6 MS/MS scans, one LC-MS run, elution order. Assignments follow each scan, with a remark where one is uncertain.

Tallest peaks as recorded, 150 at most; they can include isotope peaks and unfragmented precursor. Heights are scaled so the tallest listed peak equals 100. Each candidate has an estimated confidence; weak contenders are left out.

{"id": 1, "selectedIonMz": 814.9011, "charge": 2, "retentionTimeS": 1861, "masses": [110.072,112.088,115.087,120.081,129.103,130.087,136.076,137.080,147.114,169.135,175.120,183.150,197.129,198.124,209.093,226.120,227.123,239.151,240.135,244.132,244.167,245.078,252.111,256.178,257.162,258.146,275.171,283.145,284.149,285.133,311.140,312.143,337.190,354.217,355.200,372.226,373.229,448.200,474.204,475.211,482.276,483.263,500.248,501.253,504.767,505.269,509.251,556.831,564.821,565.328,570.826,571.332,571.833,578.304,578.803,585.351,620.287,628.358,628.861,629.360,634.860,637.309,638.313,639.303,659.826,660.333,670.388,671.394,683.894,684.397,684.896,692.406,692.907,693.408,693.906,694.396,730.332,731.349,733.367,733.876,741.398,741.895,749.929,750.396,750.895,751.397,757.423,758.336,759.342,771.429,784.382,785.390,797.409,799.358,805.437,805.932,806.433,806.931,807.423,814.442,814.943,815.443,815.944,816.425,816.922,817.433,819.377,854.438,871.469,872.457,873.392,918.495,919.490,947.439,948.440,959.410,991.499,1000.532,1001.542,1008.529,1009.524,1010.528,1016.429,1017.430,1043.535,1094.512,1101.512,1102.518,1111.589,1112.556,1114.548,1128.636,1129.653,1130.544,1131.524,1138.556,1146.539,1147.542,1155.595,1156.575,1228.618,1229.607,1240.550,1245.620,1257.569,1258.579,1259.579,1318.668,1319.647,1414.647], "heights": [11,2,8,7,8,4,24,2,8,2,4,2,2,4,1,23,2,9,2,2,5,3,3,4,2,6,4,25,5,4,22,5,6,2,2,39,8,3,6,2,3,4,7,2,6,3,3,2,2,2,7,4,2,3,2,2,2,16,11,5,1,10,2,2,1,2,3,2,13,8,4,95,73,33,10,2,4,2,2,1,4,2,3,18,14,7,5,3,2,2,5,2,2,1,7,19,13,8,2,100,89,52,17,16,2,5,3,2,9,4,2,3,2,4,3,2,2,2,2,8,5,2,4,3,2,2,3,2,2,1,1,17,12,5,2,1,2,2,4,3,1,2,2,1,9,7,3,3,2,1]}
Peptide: YFYFHNSGLQPQK
ID confidence: 90%
Matched intensity: 25%
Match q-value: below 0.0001
Fragment annotation: imm(H) (110.072) | imm(F) (120.081) | y1-H2O (129.103) | y1-NH3 (130.087) | imm(Y) (136.076) | imm(Y) isotope (137.080) | y1 (147.114) | y2-H2O (257.162) | y2-NH3 (258.146) | y2 (275.171) | a2 (283.145) | a2 isotope (284.149) | b2 (311.140) | b2 isotope (312.143) | y3-H2O (354.217) | y3-NH3 (355.200) | y3 (372.226) | y3 isotope (373.229) | YFH internal (448.200) | b3 (474.204) | b3 isotope (475.211) | y4-H2O (482.276) | y4-NH3 (483.263) | y9^2 (504.767) | y9^2 isotope (505.269) | y10^2 (578.304) | y10^2 isotope (578.803) | b10-H2O^2 (620.287) | y6 (670.388) | y6 isotope (671.394) | y12^2 (733.367) | y7 (757.423) | b5 (758.336) | b5 isotope (759.342) | y8-NH3 (854.438) | y8 (871.469) | b7 (959.410) | y9-NH3 (991.499) | y9 (1008.529) | y9 isotope (1009.524) | y9 2nd isotope (1010.528) | b8 (1016.429) | b8 isotope (1017.430) | y10 (1155.595) | b10-NH3 (1240.550) | b10 (1257.569) | b10 isotope (1258.579) | b10 2nd isotope (1259.579) | y11 (1318.668)

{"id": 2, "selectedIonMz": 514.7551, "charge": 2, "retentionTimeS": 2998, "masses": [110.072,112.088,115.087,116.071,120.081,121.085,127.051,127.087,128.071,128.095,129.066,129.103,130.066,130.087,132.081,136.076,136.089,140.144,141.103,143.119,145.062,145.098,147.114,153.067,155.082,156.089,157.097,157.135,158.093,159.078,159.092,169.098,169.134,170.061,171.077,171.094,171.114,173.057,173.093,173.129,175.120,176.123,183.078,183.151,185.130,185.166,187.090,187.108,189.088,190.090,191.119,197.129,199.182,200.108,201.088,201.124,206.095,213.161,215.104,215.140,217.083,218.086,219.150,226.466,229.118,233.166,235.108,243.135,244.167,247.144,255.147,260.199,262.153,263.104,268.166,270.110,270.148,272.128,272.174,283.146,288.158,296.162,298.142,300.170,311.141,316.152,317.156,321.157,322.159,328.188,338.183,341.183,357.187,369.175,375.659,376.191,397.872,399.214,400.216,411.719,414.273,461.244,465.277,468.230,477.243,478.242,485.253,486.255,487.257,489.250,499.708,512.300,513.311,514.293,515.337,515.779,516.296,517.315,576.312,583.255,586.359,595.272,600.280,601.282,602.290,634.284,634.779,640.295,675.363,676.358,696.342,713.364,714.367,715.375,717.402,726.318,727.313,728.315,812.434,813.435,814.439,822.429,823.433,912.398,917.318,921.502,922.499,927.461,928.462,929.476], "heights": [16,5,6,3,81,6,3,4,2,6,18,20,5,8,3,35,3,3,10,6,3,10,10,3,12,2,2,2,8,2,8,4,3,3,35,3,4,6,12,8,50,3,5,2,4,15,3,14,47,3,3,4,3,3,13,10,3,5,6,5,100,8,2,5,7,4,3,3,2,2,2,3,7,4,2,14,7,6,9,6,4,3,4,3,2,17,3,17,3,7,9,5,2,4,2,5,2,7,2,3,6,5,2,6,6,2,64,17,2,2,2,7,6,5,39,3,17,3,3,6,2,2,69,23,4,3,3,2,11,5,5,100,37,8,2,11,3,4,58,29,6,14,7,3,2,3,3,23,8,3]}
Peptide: TDVLDFYR
ID confidence: 99%
Matched intensity: 62%
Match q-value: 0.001
Fragment annotation: imm(R-NH3) (112.088) | imm(F) (120.081) | imm(F) isotope (121.085) | imm(Y) (136.076) | y1-NH3 (158.093) | y1 (175.120) | y1 isotope (176.123) | VL-CO internal (185.166) | DV-CO internal (187.108) | a2 (189.088) | a2 isotope (190.090) | LD-CO internal (201.124) | VL internal (213.161) | DV internal (215.104) | b2 (217.083) | b2 isotope (218.086) | LD internal (229.118) | DF-CO internal (235.108) | DF internal (263.104) | FY-CO internal (283.146) | a3 (288.158) | b3-H2O (298.142) | FY internal (311.141) | b3 (316.152) | b3 isotope (317.156) | y2-NH3 (321.157) | y2-NH3 isotope (322.159) | DVL internal (328.188) | y2 (338.183) | y5^2 (357.187) | LDF internal (376.191) | y3-NH3 (468.230) | y3 (485.253) | y3 isotope (486.255) | y3 2nd isotope (487.257) | y4-NH3 (583.255) | y4 (600.280) | y4 isotope (601.282) | y4 2nd isotope (602.290) | y5-NH3 (696.342) | y5 (713.364) | y5 isotope (714.367) | y5 2nd isotope (715.375) | y6 (812.434) | y6 isotope (813.435) | y6 2nd isotope (814.439) | y7 (927.461) | y7 isotope (928.462)
Probably co-isolated: EAFPGDVFYLHSR (3+, m/z 513.25): b2 (201.088) | y2 (262.153) | y3 (399.214) | y5 (675.363) | y6 (822.429) | y7 (921.502)

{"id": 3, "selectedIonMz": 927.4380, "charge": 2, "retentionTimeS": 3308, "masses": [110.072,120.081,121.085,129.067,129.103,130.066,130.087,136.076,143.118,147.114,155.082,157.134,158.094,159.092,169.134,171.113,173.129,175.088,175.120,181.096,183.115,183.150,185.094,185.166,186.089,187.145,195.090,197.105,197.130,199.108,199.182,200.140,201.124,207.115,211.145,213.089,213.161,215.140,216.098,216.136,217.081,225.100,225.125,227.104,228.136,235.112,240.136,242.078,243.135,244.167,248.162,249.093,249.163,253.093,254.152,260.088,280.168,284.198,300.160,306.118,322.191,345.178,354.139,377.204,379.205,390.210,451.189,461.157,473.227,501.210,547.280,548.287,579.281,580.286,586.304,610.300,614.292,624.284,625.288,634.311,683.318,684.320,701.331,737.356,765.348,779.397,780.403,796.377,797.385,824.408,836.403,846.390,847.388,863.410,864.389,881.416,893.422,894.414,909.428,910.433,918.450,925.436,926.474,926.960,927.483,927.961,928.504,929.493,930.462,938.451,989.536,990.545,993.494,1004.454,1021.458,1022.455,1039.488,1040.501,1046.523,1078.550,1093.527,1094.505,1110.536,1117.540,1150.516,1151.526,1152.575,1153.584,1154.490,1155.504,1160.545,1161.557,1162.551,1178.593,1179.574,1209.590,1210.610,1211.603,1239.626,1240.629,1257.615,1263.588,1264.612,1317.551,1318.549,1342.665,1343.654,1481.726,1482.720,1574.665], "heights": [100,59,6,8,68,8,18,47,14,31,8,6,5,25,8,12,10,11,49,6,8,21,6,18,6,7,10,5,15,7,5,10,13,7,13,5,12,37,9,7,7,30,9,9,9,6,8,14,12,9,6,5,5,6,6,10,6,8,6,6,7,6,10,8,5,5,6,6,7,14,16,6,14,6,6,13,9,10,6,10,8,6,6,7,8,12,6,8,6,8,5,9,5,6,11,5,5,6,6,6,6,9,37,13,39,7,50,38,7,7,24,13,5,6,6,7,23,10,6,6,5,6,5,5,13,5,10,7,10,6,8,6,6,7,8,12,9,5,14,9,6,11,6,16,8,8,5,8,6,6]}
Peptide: DSGIGSQGITNSINMMTK
ID confidence: 90%
Matched intensity: 15%
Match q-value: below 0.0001
Fragment annotation: y1-H2O (129.103) | y1-NH3 (130.087) | y1 (147.114) | b3-H2O (242.078) | y2 (248.162) | b3 (260.088) | y3 (379.205) | y5 (624.284) | y5 isotope (625.288) | y6 (737.356) | y7 (824.408) | precursor-H2O^2 (918.450) | y8 (938.451) | y9-NH3 (1022.455) | y9 (1039.488) | y10 (1152.575) | y10 isotope (1153.584) | y11 (1209.590) | y14 (1481.726) | y14 isotope (1482.720)

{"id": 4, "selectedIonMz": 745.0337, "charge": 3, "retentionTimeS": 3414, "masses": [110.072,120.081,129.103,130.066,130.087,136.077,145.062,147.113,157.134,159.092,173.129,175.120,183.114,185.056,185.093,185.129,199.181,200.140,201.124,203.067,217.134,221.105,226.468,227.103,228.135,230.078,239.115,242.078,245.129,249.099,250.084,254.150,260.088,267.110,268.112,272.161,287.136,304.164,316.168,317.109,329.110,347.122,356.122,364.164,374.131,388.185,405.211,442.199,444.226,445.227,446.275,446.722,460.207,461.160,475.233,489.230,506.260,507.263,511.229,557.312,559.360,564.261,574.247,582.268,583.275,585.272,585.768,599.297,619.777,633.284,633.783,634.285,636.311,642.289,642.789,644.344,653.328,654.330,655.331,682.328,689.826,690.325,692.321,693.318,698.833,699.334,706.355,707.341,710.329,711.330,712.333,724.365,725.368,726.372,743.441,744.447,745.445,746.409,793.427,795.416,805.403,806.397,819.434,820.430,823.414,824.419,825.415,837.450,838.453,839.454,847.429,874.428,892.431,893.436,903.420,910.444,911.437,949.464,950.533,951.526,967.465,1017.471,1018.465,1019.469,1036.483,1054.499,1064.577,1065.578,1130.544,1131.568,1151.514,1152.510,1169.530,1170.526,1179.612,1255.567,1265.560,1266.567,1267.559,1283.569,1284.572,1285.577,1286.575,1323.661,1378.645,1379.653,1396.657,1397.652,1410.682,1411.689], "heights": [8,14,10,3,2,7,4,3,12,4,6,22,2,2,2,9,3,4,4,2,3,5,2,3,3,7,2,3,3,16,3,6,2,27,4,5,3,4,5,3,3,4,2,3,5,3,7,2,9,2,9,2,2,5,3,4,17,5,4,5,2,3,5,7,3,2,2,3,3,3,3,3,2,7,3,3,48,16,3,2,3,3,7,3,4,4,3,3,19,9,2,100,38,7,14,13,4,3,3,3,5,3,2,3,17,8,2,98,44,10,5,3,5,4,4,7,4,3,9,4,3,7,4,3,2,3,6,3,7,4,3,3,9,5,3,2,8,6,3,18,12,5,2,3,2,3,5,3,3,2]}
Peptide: EHPFAQLSGSDNIIAFTTER
ID confidence: 99%
Matched intensity: 82%
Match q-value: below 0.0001
Fragment annotation: imm(H) (110.072) | imm(F) (120.081) | SG internal (145.062) | IA-CO internal (157.134) | LS-CO internal (173.129) | y1 (175.120) | LS-H2O internal (183.114) | SD-H2O internal (185.056) | IA internal (185.129) | NI-CO internal (200.140) | LS internal (201.124) | SD internal (203.067) | PF-CO internal (217.134) | NI internal (228.135) | DN internal (230.078) | a2 (239.115) | GSD-H2O internal (242.078) | PF internal (245.129) | b2-H2O (249.099) | GSD internal (260.088) | b2 (267.110) | b2 isotope (268.112) | y2-NH3 (287.136) | y2 (304.164) | PFA internal (316.168) | SDN internal (317.109) | SGSD internal (347.122) | b3 (364.164) | GSDN internal (374.131) | y3-NH3 (388.185) | y3 (405.211) | PFAQ internal (444.226) | PFAQ internal isotope (445.227) | b8-H2O^2 (446.722) | b9-H2O^2 (475.233) | y4-NH3 (489.230) | y4 (506.260) | y4 isotope (507.263) | b4 (511.229) | PFAQL internal (557.312) | b5-H2O (564.261) | b5 (582.268) | b5 isotope (583.275) | b11^2 (585.272) | b12-H2O^2 (633.284) | b12-H2O^2 isotope (633.783) | b12-H2O^2 2nd isotope (634.285) | b12^2 (642.289) | b12^2 isotope (642.789) | PFAQLS internal (644.344) | y5 (653.328) | y5 isotope (654.330) | y5 2nd isotope (655.331) | b13-H2O^2 (689.826) | b13-H2O^2 isotope (690.325) | b6-H2O (692.321) | b6-H2O isotope (693.318) | b13^2 (698.833) | b13^2 isotope (699.334) | y6-H2O (706.355) | y6-NH3 (707.341) | b6 (710.329) | b6 isotope (711.330) | b6 2nd isotope (712.333) | y6 (724.365) | y6 isotope (725.368) | y6 2nd isotope (726.372) | a7 (795.416) | b7-H2O (805.403) | y7-H2O (819.434) | y7-NH3 (820.430) | b7 (823.414) | b7 isotope (824.419) | y7 (837.450) | y7 isotope (838.453) | y7 2nd isotope (839.454) | b8-H2O (892.431) | b8-H2O isotope (893.436) | b8 (910.444) | b9-H2O (949.464) | y8 (950.533) | b9 (967.465) | b10-H2O (1036.483) | b10 (1054.499) | y9 (1064.577) | y9 isotope (1065.578) | b11-H2O (1151.514) | b11-H2O isotope (1152.510) | b11 (1169.530) | b11 isotope (1170.526) | y10 (1179.612) | a12 (1255.567) | b12-H2O (1265.560) | b12-H2O isotope (1266.567) | b12 (1283.569) | b12 isotope (1284.572) | b12 2nd isotope (1285.577) | b12 3rd isotope (1286.575) | y12 (1323.661) | b13-H2O (1378.645) | b13-H2O isotope (1379.653) | b13 (1396.657) | b13 isotope (1397.652) | y13 (1410.682) | y13 isotope (1411.689)

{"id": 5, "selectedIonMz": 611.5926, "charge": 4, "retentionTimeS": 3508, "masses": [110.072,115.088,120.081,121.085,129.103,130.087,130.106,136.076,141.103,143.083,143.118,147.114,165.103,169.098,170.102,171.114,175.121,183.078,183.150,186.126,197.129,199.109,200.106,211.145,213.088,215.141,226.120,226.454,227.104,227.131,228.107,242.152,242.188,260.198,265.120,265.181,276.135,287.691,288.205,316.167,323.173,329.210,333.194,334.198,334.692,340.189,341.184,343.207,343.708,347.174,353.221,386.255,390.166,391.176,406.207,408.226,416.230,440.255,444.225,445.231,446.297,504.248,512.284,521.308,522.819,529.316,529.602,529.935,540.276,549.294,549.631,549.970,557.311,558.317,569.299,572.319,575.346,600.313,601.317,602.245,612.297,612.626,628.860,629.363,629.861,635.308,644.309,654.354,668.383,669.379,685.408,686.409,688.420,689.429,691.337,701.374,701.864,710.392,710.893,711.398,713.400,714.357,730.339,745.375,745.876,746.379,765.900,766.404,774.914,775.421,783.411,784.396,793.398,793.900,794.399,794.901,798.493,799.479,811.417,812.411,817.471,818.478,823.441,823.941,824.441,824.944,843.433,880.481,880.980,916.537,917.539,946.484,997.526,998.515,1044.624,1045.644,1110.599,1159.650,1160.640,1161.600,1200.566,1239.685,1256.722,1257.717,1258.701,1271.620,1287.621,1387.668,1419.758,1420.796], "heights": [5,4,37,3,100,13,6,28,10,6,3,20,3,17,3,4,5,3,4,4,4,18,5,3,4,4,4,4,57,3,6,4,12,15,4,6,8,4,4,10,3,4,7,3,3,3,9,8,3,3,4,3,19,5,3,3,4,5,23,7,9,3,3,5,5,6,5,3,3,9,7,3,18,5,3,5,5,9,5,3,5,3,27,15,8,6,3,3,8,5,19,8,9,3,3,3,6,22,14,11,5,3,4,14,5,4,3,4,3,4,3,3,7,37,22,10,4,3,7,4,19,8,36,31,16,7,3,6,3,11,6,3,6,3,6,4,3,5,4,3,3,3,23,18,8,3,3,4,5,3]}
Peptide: LKPAFQLPEYPDKVELESVLK
ID confidence: 99%
Matched intensity: 60%
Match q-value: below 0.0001
Fragment annotation: imm(F) (120.081) | imm(F) isotope (121.085) | y1-H2O (129.103) | y1-NH3 (130.087) | y1-H2O isotope (130.106) | imm(Y) (136.076) | y1 (147.114) | b4-NH3^2 (197.129) | y4-NH3^2 (215.141) | b2 (242.188) | y2 (260.198) | PAF internal (316.167) | b6-NH3^2 (334.692) | LPE internal (340.189) | PDK internal (341.184) | b6^2 (343.207) | b6^2 isotope (343.708) | AFQ internal (347.174) | PEY internal (390.166) | PAFQ internal (444.225) | PAFQ internal isotope (445.231) | y4 (446.297) | YPDK internal (504.248) | y9^2 (522.819) | y14^3 (549.294) | y14^3 isotope (549.631) | y14^3 2nd isotope (549.970) | PAFQL internal (557.311) | PAFQL internal isotope (558.317) | y5 (575.346) | PEYPD internal (602.245) | y11^2 (628.860) | y11^2 isotope (629.363) | y11^2 2nd isotope (629.861) | b6-NH3 (668.383) | b6 (685.408) | b6 isotope (686.409) | y6 (688.420) | y6 isotope (689.429) | y12-H2O^2 (701.374) | y12-NH3^2 (701.864) | y12^2 (710.392) | y12^2 isotope (710.893) | y12^2 2nd isotope (711.398) | PEYPDK internal (730.339) | y13-H2O^2 (765.900) | b20^3 (766.404) | y13^2 (774.914) | y13^2 isotope (775.421) | b7 (798.493) | y7 (817.471) | y7 isotope (818.478) | y14^2 (823.441) | y14^2 isotope (823.941) | y14^2 2nd isotope (824.441) | y14^2 3rd isotope (824.944) | y8 (916.537) | y8 isotope (917.539) | y9 (1044.624) | y10 (1159.650) | y11-NH3 (1239.685) | y11 (1256.722) | y11 isotope (1257.717) | y12 (1419.758)

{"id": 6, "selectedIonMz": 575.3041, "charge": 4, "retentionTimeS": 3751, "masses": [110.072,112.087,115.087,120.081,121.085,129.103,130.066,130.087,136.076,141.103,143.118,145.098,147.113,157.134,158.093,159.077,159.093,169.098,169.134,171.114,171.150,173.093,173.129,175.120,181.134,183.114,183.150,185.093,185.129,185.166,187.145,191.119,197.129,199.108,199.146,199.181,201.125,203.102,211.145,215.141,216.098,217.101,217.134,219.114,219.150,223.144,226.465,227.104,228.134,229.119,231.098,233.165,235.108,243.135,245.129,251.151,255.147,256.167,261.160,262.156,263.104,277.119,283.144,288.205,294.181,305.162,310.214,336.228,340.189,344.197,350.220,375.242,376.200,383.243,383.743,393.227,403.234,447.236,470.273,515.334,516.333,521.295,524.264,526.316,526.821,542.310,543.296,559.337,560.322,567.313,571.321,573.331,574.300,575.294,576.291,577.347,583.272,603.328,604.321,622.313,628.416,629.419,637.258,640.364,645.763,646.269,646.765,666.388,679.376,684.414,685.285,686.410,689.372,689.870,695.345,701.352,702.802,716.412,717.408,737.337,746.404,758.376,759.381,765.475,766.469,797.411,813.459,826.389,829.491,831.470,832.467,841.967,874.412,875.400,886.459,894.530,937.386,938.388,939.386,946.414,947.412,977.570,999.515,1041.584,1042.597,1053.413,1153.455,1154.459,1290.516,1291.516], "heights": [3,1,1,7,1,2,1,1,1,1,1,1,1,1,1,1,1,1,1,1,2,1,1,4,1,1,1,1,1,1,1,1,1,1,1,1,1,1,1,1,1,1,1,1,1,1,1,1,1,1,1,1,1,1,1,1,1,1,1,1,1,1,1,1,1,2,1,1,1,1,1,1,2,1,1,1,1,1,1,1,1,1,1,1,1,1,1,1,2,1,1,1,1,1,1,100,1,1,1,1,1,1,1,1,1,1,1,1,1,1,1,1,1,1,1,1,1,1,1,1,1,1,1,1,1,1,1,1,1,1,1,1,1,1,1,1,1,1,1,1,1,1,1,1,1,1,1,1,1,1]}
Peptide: VVADTMHNYLLFEHLLQVR
ID confidence: 60%
Also possible: something unlisted (confidence 40%)
Fragment annotation: imm(H) (110.072) | imm(R-NH3) (112.087) | imm(F) (120.081) | imm(F) isotope (121.085) | imm(Y) (136.076) | y1-NH3 (158.093) | a2 (171.150) | y1 (175.120) | b2-H2O (181.134) | b2 (199.146) | y6^2 (383.243) | y4 (515.334) | y4 isotope (516.333) | y8^2 (521.295) | y5 (628.416) | y5 isotope (629.419) | b13-H2O^2 (758.376) | y6 (765.475) | y7 (894.530) | y8 (1041.584)

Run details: Peptides were produced with trypsin as the protease. Which fragmentation method? HCD.